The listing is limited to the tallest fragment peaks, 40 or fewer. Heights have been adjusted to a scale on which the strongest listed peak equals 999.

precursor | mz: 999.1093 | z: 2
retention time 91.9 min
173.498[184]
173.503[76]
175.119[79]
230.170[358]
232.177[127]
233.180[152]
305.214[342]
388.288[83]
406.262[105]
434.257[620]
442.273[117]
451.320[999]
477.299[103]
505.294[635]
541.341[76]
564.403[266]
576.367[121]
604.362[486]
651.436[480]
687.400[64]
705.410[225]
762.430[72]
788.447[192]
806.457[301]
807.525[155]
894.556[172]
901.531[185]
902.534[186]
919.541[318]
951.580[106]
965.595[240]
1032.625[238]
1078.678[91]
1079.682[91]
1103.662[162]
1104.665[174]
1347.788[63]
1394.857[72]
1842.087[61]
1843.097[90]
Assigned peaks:
451.32 y1 +K(tmtpro)
564.40 y2 +I
651.44 y3 +S
807.53 y5 +GV
894.56 y6 +S
965.60 y7 +A
1078.68 y8 +I
434.26 b1 +(tmtpro)-E
505.29 b2 +A
604.36 b3 +V
705.41 b4 +T
806.46 b5 +T
919.54 b6 +L
1032.63 b7 +I
1103.66 b8 +A
687.40 b4-H2O
788.45 b5-H2O
901.53 b6-H2O
406.26 a1
477.30 a2
576.37 a3
305.21 whole tag
902.53 b6-H2O isotope
1079.68 y8 isotope
1104.67 b8 isotope
Best hit: (tmtpro)-EAVTTLIASGVSIK(tmtpro)
Reliability: secure
Theoretical neutral mass: 1996.2065 Da
Bond coverage: 12 of 13
From protein: Calcium-transporting ATPase type 2C member 1 (Atp2c1, Q64566)
Protein positions: 554-567
Taxon: Rattus norvegicus
Order not fixed by the main ion series: G10-V11

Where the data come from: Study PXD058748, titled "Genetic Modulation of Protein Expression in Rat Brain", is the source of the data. Sample from Rattus norvegicus. Recorded for this sample: material: whole brain. Digestion: trypsin. Instrument = Orbitrap Fusion; fragmentation = HCD.